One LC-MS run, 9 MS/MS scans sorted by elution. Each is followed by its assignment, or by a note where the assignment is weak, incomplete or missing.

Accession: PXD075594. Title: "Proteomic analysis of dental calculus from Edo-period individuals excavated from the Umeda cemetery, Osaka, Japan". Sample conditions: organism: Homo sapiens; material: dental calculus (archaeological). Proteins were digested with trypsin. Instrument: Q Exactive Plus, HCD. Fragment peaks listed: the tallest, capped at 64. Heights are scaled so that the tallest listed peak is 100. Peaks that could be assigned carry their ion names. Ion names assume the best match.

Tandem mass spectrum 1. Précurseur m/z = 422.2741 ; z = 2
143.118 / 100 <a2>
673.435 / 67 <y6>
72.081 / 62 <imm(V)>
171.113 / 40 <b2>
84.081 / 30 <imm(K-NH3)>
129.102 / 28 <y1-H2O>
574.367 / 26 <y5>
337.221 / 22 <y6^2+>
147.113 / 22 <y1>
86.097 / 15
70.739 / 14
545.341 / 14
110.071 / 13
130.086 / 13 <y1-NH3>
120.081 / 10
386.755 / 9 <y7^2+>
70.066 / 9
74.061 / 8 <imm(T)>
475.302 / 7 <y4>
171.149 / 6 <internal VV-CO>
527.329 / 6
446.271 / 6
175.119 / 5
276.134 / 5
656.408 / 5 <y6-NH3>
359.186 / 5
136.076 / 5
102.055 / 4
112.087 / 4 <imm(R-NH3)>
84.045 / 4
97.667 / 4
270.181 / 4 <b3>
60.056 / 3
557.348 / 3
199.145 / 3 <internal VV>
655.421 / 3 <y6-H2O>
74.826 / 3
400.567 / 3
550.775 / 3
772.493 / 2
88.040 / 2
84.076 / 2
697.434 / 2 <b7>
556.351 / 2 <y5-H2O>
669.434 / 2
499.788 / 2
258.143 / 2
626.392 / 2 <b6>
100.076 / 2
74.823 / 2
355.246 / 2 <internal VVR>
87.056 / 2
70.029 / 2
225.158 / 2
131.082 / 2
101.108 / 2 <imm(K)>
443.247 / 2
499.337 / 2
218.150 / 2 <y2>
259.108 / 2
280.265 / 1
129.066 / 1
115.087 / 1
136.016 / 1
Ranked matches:
1. AVVVRTAK [probable]

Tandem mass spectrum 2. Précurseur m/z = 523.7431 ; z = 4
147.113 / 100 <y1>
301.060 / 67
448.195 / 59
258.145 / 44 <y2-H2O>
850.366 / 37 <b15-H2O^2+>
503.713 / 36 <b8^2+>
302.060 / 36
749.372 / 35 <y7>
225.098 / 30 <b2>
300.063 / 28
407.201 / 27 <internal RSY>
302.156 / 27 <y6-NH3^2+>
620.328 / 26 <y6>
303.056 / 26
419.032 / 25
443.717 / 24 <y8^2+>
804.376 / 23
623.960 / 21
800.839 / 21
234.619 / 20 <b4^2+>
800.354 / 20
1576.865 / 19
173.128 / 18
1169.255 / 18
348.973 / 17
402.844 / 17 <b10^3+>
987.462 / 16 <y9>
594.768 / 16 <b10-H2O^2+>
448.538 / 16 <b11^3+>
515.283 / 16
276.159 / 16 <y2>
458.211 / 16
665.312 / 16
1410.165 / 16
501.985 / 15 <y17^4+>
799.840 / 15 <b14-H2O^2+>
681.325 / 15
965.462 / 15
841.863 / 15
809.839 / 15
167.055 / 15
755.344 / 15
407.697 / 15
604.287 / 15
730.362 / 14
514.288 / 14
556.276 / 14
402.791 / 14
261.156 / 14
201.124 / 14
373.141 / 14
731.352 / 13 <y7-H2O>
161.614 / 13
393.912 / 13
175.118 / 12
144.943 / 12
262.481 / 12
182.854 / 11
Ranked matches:
1. SHRSYSC[+57.0215]QVTHEGSTVEK [confident]

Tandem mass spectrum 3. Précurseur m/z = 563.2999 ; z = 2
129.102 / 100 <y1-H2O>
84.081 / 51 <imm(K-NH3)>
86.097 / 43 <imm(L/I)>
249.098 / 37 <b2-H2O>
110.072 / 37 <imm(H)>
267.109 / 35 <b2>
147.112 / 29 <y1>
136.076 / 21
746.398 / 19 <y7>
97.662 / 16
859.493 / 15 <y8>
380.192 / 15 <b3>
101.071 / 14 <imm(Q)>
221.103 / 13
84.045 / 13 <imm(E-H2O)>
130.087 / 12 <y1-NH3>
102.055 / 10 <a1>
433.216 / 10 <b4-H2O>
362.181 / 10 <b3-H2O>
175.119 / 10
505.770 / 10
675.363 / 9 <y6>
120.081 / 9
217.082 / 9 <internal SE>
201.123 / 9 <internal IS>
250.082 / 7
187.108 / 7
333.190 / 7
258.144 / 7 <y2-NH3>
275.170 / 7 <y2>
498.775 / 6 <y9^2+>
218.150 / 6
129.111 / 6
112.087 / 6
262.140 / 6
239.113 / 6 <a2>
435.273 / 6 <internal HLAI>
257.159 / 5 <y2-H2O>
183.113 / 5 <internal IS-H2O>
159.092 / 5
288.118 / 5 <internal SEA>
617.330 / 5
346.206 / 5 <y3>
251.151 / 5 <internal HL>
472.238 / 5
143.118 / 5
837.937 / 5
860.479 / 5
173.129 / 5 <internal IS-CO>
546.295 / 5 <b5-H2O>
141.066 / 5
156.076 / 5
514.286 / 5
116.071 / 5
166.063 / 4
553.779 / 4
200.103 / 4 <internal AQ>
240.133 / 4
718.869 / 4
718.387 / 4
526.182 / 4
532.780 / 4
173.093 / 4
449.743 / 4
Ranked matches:
1. EHLAISEAQK [probable]

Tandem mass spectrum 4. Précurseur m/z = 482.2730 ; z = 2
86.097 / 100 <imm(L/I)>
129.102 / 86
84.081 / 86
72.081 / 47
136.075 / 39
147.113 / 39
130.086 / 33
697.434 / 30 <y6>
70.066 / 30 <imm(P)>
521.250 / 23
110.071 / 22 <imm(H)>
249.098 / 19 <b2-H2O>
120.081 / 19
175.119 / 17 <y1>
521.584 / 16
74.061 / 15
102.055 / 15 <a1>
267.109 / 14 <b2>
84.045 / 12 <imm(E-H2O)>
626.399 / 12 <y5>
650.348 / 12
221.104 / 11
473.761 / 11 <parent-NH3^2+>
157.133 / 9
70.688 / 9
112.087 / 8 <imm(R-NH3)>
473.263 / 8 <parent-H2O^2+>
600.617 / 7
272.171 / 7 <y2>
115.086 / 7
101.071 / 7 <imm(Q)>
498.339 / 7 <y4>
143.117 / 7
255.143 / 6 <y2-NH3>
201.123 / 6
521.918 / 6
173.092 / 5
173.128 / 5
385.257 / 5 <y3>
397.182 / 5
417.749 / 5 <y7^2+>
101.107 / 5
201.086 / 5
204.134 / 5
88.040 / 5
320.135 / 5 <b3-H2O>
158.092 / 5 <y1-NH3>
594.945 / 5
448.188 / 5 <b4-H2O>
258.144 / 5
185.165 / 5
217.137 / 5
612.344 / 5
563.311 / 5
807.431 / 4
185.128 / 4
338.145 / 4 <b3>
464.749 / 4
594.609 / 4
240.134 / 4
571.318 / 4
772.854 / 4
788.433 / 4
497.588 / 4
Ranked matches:
1. EHAQILPR [confident]

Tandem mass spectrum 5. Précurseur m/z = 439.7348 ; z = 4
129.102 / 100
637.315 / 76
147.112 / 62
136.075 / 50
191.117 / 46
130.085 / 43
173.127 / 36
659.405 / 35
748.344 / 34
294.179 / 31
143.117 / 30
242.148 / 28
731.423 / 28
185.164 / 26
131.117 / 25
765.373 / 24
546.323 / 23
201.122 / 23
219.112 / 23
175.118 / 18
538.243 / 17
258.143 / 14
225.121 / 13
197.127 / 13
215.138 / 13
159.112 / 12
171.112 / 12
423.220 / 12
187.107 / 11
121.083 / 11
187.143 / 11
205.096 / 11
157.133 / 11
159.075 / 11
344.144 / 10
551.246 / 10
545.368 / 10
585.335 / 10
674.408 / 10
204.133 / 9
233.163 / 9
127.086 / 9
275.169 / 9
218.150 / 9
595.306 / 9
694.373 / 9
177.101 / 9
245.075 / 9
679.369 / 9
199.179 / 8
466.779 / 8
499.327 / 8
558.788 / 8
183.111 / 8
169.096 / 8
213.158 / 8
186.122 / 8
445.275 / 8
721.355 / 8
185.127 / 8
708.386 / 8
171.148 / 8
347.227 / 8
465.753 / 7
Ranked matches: unidentified

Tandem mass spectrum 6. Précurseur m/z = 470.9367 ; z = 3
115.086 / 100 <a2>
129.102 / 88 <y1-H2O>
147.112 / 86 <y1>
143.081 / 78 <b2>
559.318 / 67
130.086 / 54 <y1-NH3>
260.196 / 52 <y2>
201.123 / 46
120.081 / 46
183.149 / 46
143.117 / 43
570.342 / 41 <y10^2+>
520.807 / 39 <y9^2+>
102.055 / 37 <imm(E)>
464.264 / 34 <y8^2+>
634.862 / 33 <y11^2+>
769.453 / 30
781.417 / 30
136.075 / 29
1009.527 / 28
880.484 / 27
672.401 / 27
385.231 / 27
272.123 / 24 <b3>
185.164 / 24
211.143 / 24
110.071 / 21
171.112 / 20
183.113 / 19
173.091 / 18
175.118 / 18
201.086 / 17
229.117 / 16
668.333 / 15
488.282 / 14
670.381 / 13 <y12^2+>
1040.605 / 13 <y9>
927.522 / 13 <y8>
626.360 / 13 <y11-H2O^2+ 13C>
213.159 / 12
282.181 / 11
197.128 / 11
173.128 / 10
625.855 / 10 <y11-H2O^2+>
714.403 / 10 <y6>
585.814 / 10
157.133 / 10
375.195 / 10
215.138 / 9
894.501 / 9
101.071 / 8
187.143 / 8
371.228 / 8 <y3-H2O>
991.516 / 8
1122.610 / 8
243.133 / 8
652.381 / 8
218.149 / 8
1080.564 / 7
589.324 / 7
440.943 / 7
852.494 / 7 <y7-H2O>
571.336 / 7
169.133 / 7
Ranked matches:
1. AAEVLGRPVEELK [confident]

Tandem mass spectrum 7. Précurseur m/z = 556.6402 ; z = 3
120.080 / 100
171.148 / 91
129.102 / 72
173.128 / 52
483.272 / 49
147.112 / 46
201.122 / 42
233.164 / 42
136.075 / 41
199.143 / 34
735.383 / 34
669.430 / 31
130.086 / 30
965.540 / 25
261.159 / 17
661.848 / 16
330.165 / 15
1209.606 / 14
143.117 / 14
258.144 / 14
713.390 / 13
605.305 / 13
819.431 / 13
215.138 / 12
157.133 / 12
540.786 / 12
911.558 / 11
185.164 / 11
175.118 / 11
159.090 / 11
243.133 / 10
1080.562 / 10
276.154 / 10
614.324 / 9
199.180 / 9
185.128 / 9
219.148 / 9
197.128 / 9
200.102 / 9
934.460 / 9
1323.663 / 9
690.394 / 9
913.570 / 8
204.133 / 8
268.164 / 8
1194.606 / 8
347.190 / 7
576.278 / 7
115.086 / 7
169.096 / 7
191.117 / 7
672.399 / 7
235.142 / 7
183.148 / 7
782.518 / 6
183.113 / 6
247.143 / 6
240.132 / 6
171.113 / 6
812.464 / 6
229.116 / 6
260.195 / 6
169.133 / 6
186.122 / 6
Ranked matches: unidentified

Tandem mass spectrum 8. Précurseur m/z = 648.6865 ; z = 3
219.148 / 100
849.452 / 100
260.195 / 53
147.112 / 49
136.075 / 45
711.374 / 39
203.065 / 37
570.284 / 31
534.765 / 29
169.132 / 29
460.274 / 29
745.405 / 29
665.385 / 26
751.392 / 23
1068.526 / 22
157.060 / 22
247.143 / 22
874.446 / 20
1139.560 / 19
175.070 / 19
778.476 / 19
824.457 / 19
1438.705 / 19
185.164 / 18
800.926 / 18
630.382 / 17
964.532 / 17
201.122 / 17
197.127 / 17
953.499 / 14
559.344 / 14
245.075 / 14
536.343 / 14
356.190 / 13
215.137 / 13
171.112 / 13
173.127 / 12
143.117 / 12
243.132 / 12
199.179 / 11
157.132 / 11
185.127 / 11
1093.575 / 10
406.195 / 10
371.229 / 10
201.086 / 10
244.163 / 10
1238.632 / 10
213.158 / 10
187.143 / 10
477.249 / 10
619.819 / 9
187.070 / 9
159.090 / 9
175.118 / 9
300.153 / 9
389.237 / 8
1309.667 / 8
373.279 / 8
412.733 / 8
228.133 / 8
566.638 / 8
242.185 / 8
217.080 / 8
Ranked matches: unidentified

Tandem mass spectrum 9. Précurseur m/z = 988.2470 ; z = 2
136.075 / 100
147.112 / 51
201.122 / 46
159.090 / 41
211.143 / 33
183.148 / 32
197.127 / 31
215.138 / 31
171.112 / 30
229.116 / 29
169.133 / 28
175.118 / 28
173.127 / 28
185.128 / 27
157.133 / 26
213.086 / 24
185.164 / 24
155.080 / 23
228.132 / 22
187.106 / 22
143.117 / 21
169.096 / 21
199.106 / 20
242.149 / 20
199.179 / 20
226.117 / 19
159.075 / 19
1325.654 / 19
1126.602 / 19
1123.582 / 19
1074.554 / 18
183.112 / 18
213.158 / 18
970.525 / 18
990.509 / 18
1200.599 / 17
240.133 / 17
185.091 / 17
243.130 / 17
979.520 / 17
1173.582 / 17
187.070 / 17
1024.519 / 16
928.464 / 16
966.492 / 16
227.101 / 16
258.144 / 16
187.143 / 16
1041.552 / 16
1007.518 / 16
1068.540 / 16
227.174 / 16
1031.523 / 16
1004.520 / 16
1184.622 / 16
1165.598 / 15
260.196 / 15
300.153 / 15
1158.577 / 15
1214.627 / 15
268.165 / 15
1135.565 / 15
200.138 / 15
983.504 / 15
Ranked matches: no peptide assigned